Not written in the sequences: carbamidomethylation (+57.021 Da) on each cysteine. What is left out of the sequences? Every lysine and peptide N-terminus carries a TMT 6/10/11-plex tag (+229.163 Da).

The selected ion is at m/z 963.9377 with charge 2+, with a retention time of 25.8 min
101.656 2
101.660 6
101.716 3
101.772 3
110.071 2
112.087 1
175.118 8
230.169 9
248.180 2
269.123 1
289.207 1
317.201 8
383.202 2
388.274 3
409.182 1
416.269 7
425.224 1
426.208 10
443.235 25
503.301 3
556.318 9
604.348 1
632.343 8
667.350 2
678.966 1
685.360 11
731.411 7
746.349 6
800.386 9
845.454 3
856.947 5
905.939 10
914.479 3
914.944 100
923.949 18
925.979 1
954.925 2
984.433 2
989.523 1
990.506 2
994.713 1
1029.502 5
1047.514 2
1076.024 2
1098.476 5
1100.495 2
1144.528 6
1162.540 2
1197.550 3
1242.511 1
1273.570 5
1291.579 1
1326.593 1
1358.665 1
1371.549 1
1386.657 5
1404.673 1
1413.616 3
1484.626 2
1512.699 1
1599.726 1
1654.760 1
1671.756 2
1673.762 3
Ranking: {"SVSEVNS(ph)DDEIPGNR": 0.99}
Mass error: +2.0 ppm; Cleavages seen: 11 of 14; Taxon: Danio rerio; Residues the ladder does not order: S7-D8, P12-N14
Peak annotations:
112.09 → imm(R-NH3)
175.12 → y1
230.17 → whole tag
269.12 → int. PGN
289.21 → a1
317.20 → b1
388.27 → a2
416.27 → b2
425.22 → y4-H2O
426.21 → y4-NH3
443.24 → y4
503.30 → b3
556.32 → y5
604.35 → a4
632.34 → b4
667.35 → y6-H2O
685.36 → y6
731.41 → b5
800.39 → y7
845.45 → b6
914.48 → b7-H3PO4
914.94 → p-H3PO4^2+
954.93 → p-H2O^2+
984.43 → y9-H3PO4
1029.50 → b8-H3PO4
1098.48 → y10-H3PO4
1144.53 → b9-H3PO4
1197.55 → y11-H3PO4
1242.51 → b9
1273.57 → b10-H3PO4
1326.59 → y12-H3PO4
1371.55 → b10
1386.66 → b11-H3PO4
1413.62 → y13-H3PO4
1484.63 → b11
1512.70 → y14-H3PO4
1654.76 → b14-H3PO4

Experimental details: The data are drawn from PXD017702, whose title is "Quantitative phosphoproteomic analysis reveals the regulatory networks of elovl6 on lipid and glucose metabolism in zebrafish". The sample is from Danio rerio. Recorded for this sample: material: liver; extract: IMAC phosphopeptide enrichment; tmt mix: wild type and elovl6 knockout livers. Digestion of the proteins employed trypsin. Recorded with HCD fragmentation (instrument: Q Exactive Plus).